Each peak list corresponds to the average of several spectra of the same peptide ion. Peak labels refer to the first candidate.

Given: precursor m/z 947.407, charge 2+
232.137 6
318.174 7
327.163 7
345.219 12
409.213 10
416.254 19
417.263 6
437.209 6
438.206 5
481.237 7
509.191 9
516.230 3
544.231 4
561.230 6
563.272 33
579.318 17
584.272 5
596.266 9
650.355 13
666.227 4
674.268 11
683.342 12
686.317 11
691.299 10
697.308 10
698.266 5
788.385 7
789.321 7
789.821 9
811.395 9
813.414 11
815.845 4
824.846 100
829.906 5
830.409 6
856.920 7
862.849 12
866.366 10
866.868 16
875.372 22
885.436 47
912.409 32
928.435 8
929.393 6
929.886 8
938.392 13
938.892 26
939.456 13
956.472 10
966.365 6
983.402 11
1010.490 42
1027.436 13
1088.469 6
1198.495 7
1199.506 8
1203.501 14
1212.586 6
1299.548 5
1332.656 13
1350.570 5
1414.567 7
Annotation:
232.137 → y2 +GR
345.219 → y3 +L
416.254 → y4 +A
579.318 → y5 +Y
650.355 → y6 +A
813.414 → y7 +Y
928.435 → y8 +D
1088.469 → y9 +C(cam)
1203.501 → y10 +D
1350.570 → y11 +F
824.846 → y14 2+ +PSN
875.372 → y15 2+ +T
544.231 → b6
691.299 → b7 +F
966.365 → b9 +DC(cam)
815.845 → y14-H2O 2+
866.366 → y15-H2O 2+
866.868 → y15-NH3 2+
674.268 → b7-NH3
516.230 → a6
938.392 → parent-H2O 2+
938.892 → parent-NH3 2+
561.230 → int. PSNFD
417.263 → y4 M+1
Sequence: GSTPSNFDC(cam)DYAYALGR
Probability: 0.99
Modifications: carbamidomethylation on C9
Elemental formula: C81H116N22O29S
Calculated mass: 1892.7999 Da
Explained intensity: 45%
Order not shown by the fragments: G1-S2, P4-N6, G16-R17

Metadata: Taxonomy: Zea mays. Fragmentation technique: CID.